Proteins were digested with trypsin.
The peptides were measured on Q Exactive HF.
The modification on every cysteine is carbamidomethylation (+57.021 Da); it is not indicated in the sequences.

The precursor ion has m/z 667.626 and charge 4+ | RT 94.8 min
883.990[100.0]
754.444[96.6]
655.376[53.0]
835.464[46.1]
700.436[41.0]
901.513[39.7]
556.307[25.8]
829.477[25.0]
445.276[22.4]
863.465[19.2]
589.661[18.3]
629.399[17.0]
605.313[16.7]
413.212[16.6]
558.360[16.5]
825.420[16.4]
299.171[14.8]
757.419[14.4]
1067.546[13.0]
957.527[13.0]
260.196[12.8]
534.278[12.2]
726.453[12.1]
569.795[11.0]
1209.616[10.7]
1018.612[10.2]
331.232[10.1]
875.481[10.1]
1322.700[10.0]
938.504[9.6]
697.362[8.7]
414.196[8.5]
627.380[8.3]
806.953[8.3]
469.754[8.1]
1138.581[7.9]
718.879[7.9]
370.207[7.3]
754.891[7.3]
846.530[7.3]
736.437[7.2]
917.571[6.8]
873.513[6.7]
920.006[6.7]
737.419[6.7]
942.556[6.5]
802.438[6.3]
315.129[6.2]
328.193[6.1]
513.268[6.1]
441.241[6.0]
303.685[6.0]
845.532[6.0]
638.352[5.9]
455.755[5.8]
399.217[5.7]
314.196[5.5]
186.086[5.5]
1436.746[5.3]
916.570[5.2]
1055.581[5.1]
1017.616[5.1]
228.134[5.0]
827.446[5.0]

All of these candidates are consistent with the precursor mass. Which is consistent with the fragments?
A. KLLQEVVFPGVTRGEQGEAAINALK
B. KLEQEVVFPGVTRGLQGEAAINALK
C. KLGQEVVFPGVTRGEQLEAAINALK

C

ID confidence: firm
Peak identities:
int(GQ): 186.09
int(IN): 228.13
y2: 260.20
int(LGQ): 299.17
int(GQE): 315.13
b6^2+: 328.19
y3: 331.23
int(AAIN): 370.21
int(GQEV): 414.20
y4: 445.28
b5: 556.31
y5: 558.36
y17^3+: 589.66
a6: 627.38
y6: 629.40
b6-NH3: 638.35
b6: 655.38
y7: 700.44
a7: 726.45
b7-H2O: 736.44
b7-NH3: 737.42
b7: 754.44
y14^2+: 757.42
y15^2+: 806.95
y8: 829.48
y16^2+: 835.46
b16^2+: 863.47
a8: 873.51
y17-NH3^2+: 875.48
y17^2+: 883.99
b8: 901.51
b17^2+: 920.01
y9: 942.56
y18^2+: 957.53
b10: 1055.58